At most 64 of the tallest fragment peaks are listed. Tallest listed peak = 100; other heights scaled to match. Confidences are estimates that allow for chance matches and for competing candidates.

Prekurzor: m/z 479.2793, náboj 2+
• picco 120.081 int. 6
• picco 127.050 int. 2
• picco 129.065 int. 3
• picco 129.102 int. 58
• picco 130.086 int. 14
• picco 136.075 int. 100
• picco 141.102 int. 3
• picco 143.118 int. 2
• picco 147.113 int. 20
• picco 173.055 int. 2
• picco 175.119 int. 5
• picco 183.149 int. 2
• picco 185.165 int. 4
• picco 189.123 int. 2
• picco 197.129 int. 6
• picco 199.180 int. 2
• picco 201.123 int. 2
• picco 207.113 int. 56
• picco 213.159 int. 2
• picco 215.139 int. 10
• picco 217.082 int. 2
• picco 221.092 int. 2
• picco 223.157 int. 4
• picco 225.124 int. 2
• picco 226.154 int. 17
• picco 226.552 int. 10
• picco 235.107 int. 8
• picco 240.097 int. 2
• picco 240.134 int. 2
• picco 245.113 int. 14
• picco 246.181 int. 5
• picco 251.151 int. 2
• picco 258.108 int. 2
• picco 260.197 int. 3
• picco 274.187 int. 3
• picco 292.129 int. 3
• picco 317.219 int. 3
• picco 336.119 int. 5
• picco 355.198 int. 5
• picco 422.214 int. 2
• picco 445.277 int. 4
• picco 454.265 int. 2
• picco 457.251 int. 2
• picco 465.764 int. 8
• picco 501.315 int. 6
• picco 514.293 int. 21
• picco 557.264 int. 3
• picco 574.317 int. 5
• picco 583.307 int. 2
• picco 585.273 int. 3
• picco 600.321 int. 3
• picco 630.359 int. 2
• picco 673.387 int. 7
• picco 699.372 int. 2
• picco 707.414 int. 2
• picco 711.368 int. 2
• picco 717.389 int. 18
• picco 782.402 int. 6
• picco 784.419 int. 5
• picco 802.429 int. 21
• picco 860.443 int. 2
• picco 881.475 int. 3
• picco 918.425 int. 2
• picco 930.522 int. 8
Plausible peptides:
1. HIGNYLLK - 75%
2. HIGNYILK - 20%
Assigned peaks (first sequence):
y1-H2O: 129.10
y1-NH3: 130.09
imm Y: 136.08
y1: 147.11
a2: 223.16
b2: 251.15
y2: 260.20
b4: 422.21
b5: 585.27
y6: 707.41

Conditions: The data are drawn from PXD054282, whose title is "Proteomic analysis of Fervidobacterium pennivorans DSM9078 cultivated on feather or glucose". This sample is of Fervidobacterium pennivorans DSM 9078 origin. Sample conditions: strain: DSM 9078; genome: CP003260. Digestion: trypsin. Acquisition was done on Orbitrap Exploris 480.